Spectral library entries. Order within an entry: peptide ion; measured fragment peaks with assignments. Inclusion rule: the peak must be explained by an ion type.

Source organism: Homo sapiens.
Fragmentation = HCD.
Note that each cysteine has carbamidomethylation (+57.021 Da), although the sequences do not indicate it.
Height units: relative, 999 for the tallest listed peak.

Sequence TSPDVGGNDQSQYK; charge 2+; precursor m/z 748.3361
1210.548 157 (y11)
1095.503 375 (y10)
996.439 999 (y9)
979.402 49 (y9-NH3)
939.427 161 (y8)
882.396 53 (y7)
768.354 65 (y6)
654.298 315 (y12++)
653.324 235 (y5)
636.299 72 (y5-NH3)
525.267 169 (y4)
312.155 150 (internal-PDV)
310.176 84 (y2)
213.087 919 (internal-PD)
189.088 72 (b2)
185.093 259 (internal-SP)
147.113 31 (y1)
129.103 37 (y1-H2O)
Probability: 0.99

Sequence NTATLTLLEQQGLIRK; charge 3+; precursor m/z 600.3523
1197.733 280 (y10)
1084.649 690 (y9)
971.564 710 (y8)
954.540 124 (y8-NH3)
842.521 615 (y7)
792.478 640 (y14++)
757.459 642 (y13++ isotope)
756.959 588 (y13++)
714.465 439 (y6)
706.936 371 (y12++ isotope)
706.436 350 (y12++)
649.893 753 (y11++)
586.404 596 (y5)
542.826 274 (y9++)
486.284 122 (y8++)
416.297 134 (y3)
303.213 327 (y2)
287.134 112 (b3)
269.125 170 (b3-H2O)
216.098 999 (b2)
215.139 483 (internal-TL)
199.071 172 (b2-NH3)
198.087 243 (b2-H2O)
197.128 204 (internal-TL-H2O)
188.103 916 (a2)
187.144 510 (internal-TL-CO)
173.092 212 (internal-TA)
147.113 375 (y1)
145.097 127 (internal-TA-CO)
130.086 221 (y1-NH3)
129.102 320 (y1-H2O)
102.055 146 (Imm-E)
101.071 256 (Imm-Q)
Probability: 0.99

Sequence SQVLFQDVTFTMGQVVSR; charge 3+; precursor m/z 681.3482
1125.562 450 (y10)
1024.517 324 (y9)
877.452 641 (y8)
818.407 184 (b7)
776.404 614 (y7)
734.361 65 (y13++)
645.366 999 (y6)
588.346 80 (y5)
575.319 91 (b5)
460.289 151 (y4)
428.248 177 (b4)
361.219 172 (y3)
315.166 472 (b3)
276.133 67 (internal-FQ)
262.151 82 (y2)
249.122 69 (internal-TF)
244.092 86 (internal-QD)
228.133 90 (internal-QV)
221.127 82 (internal-TF-CO)
216.097 748 (b2)
215.102 59 (internal-DV)
213.159 87 (internal-VL)
201.122 187 (internal-VT)
199.071 63 (b2-NH3)
187.108 90 (internal-VS)
175.119 264 (y1)
Probability: 0.99

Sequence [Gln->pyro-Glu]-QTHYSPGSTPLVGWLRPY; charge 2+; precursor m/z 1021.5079
1692.870 90 (y15)
1529.809 494 (y14)
1442.775 999 (y13)
1345.725 82 (y12)
1201.660 115 (y10)
1152.530 23 (b11)
1100.621 423 (y9)
1012.501 116 (prec-H2O++)
942.394 63 (b9)
924.381 134 (b9-H2O)
915.474 31 (y16++)
890.478 79 (y7)
882.445 78 (b16++)
841.348 34 (b8)
791.417 315 (y6)
754.309 88 (b7)
734.402 65 (y5)
697.294 32 (b6)
600.239 962 (b5)
582.229 204 (b5-H2O)
572.243 109 (a5)
548.317 67 (y4)
513.208 597 (b4)
485.212 414 (a4)
435.234 100 (y3)
350.145 848 (b3)
332.134 82 (b3-H2O)
322.150 161 (a3)
301.128 19 (internal-HY)
279.132 77 (y2)
261.122 13 (y2-H2O)
213.086 14 (b2)
199.106 14 (internal-TP)
159.092 14 (Imm-W)
136.076 63 (Imm-Y)
110.071 132 (Imm-H)
Probability: 0.99